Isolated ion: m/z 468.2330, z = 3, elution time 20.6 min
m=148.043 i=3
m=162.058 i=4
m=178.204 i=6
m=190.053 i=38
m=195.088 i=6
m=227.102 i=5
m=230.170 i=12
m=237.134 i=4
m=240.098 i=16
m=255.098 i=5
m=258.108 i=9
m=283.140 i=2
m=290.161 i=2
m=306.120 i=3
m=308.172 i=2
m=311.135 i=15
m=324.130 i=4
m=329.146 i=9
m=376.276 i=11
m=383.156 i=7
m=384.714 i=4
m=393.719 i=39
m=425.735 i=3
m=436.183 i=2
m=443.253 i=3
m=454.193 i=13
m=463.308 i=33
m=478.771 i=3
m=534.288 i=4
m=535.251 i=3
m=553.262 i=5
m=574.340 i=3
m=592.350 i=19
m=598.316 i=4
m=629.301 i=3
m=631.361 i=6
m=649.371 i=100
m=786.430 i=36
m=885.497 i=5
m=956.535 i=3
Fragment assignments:
y1: 376.276
y2: 463.308
y3: 592.350
y4: 649.371
y5: 786.430
y5(2+): 393.719
y6: 885.497
y6(2+): 443.253
y7: 956.535
y7(2+): 478.771
b1: 190.053
y3-H2O: 574.340
y4-H2O: 631.361
y5-H2O(2+): 384.714
y8-NH3(2+): 534.288
y9-H2O(2+): 598.316
b2-CH4SO: 255.098
b3-CH4SO: 383.156
b4-CH4SO: 454.193
b5-CH4SO: 553.262
a1: 162.058
int(HG): 195.088
int(VH): 237.134
int(EQ-H2O): 240.098
int(EQ): 258.108
int(HGE-H2O): 306.120
int(AVH): 308.172
int(EQA-H2O): 311.135
int(HGE): 324.130
int(EQA): 329.146
cleaved tag: 230.170
Possible peptides: {"(+42.01)-M(+15.99)EQAVHGESK(+229.16)": 0.99}
PTMs: acetylation on the N-terminus, oxidation on M1 and a TMT 6/10/11-plex tag on K10 | Chemical formula: C55[13C]4H96N15[15N]O21S | Intensity explained: 93% | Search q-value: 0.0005 | Protein match: Sterol-4-alpha-carboxylate 3-dehydrogenase, decarboxylating (Nsdhl, Q9R1J0) | Organism: Mus musculus | Neutral mass: 1401.677 Da | Order taken from the database: E2-Q3

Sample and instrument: Sample source (organism): Mus musculus. Protease used: trypsin. Spectra were recorded on Orbitrap Fusion Lumos using HCD fragmentation.